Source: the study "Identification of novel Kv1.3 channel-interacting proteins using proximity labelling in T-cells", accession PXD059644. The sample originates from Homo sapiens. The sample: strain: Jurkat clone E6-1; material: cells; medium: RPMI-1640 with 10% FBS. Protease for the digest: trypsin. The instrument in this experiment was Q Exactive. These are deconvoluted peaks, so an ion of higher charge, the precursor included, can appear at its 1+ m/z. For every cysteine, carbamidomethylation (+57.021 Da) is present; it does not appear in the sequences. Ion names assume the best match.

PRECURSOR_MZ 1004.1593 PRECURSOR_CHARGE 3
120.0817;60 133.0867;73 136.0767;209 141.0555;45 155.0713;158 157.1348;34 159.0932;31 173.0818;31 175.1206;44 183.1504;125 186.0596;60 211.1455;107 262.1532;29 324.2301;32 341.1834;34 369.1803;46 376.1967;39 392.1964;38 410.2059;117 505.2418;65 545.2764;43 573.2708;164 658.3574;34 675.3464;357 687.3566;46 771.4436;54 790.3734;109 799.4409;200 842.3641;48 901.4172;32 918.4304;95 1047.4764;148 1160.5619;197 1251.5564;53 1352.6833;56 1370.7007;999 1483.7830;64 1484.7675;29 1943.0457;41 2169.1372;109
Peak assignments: y1 (175.1206) | y2 (262.1532) | y3 (376.1967) | y4 (505.2418) | y6 (675.3464) | y7 (790.3734) | y8 (918.4304) | y9 (1047.4764) | y10 (1160.5619) | y12 (1370.7007) | y13 (1483.7830) | y19 (2169.1372) | b7 (842.3641) | b11 (1251.5564) | y12-18 (1352.6833) | b4-18 (369.1803) | int. LP-28 (183.1504) | int. LP (211.1455) | int. LLP (324.2301) | int. PPSQ (410.2059) | int. PPSQY (573.2708) | imm. Y (136.0767)
Candidates: {"ESGLEYYPPSQYLLPILEQDGIENSR": "confident, 99%"}
Calculated mass: 3009.4607 Da; Intensity explained: 75%; Bond coverage: 13 of 25; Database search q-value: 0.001; From protein: E3 ubiquitin-protein ligase LRSAM1 (LRSAM1, Q6UWE0); Protein's organism: Homo sapiens; Observed mass: 3009.456 Da; Stretches of unproven order: E1-Y7, P8-Q11, Y12-L13, P15-I16, G21-I22